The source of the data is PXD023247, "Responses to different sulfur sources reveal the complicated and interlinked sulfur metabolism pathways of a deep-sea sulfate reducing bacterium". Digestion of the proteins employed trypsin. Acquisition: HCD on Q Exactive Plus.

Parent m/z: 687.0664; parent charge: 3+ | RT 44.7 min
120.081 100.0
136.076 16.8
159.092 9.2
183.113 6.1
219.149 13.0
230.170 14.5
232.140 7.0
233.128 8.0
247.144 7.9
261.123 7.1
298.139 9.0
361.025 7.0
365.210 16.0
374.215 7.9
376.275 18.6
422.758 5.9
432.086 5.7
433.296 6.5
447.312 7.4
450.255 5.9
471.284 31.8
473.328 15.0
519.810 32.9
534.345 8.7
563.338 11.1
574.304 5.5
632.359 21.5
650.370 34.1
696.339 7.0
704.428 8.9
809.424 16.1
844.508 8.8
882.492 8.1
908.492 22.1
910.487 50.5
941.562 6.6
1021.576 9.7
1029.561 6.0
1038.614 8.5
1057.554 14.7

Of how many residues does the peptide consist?
15 residues in total.

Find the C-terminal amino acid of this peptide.
That is lysine (K).

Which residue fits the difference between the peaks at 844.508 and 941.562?
Here the gap is 97.054, a match for proline (P) with its residue mass of 97.053.

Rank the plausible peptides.
[TMT6plex]-ESYSIVIPPPNVTGK[TMT6plex]
Match probability: 99%
Could also be: nothing close

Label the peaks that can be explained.
- immonium Y, 136.076
- intact tag, 230.170
- y1+, 376.275
- y6++, 422.758
- y2+, 433.296
- y7++, 471.284
- y8++, 519.810
- y3+, 534.345
- b4+, 696.339
- b5+, 809.424
- y6+, 844.508
- b6+, 908.492
- y7+, 941.562
- b7+, 1021.576
- y8+, 1038.614

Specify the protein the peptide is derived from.
Valine--tRNA ligase (valS, A0ABX6NJ08), residues 38 to 52.

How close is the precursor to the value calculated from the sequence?
The error is +0.3 ppm relative to the theoretical m/z of 687.0662.